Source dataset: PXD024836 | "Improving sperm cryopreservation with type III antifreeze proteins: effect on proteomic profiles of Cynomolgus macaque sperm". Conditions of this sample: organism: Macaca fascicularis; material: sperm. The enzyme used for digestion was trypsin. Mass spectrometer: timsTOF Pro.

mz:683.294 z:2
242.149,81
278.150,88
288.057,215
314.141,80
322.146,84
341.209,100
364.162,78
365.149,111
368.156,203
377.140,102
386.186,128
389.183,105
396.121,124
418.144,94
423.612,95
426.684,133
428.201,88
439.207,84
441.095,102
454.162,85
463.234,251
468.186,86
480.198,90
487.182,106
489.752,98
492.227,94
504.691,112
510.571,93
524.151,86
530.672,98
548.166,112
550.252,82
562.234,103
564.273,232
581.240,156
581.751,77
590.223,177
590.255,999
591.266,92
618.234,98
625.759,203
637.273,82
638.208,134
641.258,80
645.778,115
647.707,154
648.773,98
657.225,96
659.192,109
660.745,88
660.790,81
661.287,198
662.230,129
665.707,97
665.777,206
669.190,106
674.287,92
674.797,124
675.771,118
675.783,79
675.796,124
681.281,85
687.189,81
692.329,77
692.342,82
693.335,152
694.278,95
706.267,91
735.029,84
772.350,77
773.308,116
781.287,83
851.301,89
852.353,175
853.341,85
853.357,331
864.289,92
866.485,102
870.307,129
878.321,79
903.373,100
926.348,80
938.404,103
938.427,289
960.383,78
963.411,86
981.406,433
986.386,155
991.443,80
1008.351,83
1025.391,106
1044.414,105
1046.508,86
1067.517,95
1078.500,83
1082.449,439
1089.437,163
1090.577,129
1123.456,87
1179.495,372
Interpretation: WPTEC[Carbamidomethyl]QTGQMK (prob. 99%)
Formula: C57H88N16O19S2
Calculated monoisotopic mass: 1364.5853 Da
Matched intensity: 30%
Bond coverage: 9 of 10
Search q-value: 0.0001
Precursor neutral mass: 1364.573 Da
Order taken from the database: M10-K11
Identified fragments:
278.150  y2
389.183  y3-NH3
426.684  y7^2+
463.234  y4
564.273  y5
581.240  y10-H2O^2+
581.751  y10-NH3^2+
590.255  y10^2+
674.287  precursor-H2O^2+
692.342  y6
852.353  y7
903.373  b7
960.383  b8
963.411  y8-H2O
981.406  y8
1082.449  y9
1179.495  y10